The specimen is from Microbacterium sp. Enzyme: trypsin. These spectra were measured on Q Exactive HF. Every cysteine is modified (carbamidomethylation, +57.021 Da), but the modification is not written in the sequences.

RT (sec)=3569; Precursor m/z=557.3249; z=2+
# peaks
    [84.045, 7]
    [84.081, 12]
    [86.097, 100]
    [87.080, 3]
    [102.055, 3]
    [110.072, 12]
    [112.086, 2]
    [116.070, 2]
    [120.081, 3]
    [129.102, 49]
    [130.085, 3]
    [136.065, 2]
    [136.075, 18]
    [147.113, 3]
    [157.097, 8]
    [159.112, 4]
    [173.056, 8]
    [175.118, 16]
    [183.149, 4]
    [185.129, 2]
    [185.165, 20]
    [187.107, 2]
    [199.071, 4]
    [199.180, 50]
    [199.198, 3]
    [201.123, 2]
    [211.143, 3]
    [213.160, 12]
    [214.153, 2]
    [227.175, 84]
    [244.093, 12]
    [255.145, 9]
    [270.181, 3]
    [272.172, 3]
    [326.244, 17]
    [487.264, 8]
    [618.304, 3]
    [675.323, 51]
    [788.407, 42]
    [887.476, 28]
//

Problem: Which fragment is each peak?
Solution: 86.10 -> imm L/I | 227.18 -> b2 | 675.32 -> y6 | 199.18 -> a2 | 788.41 -> y7 | 887.48 -> y8 | 185.17 -> internal LV-28 | 326.24 -> b3 | 175.12 -> y1 | 213.16 -> internal LV | 255.15 -> y2-17 | 487.26 -> y4 | 84.05 -> imm Q-17 | 272.17 -> y2 | 618.30 -> y5 | 270.18 -> internal VLG | 112.09 -> imm R-17

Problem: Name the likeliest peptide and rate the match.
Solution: LLVLGMSQPR (near certain, 99%)

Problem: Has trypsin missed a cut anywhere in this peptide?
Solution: None.

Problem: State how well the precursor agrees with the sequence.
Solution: With a calculated m/z of 557.3261, the error comes to -2.1 ppm.

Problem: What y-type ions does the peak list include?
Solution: y1, y2, y4, y5, y6, y7 and y8.

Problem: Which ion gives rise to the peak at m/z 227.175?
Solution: The ion b2 accounts for m/z 227.175: the first 2 residues (LL), charge 1+.